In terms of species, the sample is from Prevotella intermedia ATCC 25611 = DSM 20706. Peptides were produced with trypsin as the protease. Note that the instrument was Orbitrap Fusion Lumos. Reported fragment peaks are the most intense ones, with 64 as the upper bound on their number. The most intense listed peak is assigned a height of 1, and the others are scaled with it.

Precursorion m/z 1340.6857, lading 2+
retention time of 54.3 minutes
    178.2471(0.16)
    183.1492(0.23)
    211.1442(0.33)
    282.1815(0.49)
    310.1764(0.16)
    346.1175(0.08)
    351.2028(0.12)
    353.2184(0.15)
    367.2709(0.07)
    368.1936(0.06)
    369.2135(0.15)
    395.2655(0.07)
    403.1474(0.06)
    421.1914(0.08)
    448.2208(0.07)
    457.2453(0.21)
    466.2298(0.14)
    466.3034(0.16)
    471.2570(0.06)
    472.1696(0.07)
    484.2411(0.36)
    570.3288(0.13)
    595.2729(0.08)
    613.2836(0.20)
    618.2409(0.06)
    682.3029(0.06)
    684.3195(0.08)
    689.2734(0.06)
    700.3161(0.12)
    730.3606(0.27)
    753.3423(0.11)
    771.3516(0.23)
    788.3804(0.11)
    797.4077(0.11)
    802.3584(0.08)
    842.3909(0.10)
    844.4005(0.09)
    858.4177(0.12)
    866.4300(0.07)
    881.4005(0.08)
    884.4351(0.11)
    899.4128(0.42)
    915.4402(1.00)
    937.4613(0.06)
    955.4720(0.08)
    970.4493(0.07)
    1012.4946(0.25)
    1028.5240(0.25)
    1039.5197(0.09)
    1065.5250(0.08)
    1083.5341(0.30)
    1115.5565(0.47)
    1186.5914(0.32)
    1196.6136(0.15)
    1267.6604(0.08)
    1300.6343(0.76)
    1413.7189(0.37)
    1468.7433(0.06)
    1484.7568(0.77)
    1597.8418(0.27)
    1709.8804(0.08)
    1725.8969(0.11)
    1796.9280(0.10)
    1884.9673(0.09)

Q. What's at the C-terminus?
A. Lysine, written K.

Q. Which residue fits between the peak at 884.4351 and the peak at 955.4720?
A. The gap comes to 71.0369. The residue that fits is alanine (A), residue mass 71.0371.

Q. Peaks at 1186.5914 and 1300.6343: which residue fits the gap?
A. Taking the difference yields 114.0429, in agreement with asparagine (N), residue mass 114.0429.

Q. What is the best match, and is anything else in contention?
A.
1. ALPLASDESAQIAINASIGQC(cam)LFYK (0.99)

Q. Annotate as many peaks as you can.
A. 310.1764 y2+ | 457.2453 y3+ | 570.3288 y4+ | 730.3606 y5+ | 858.4177 y6+ | 915.4402 y7+ | 1028.5240 y8+ | 1115.5565 y9+ | 1186.5914 y10+ | 1300.6343 y11+ | 1413.7189 y12+ | 1484.7568 y13+ | 1597.8418 y14+ | 1725.8969 y15+ | 1796.9280 y16+ | 282.1815 b3+ | 395.2655 b4+ | 466.3034 b5+ | 797.4077 b8+ | 884.4351 b9+ | 955.4720 b10+ | 1083.5341 b11+ | 1196.6136 b12+ | 1267.6604 b13+ | 866.4300 b9-H2O+ | 937.4613 b10-H2O+ | 1065.5250 b11-H2O+ | 367.2709 a4+ | 183.1492 internal LP-CO | 211.1442 internal LP | 346.1175 internal GQC(cam) | 369.2135 internal PLAS | 403.1474 internal ASDE | 421.1914 internal C(cam)LF | 484.2411 internal PLASD | 613.2836 internal PLASDE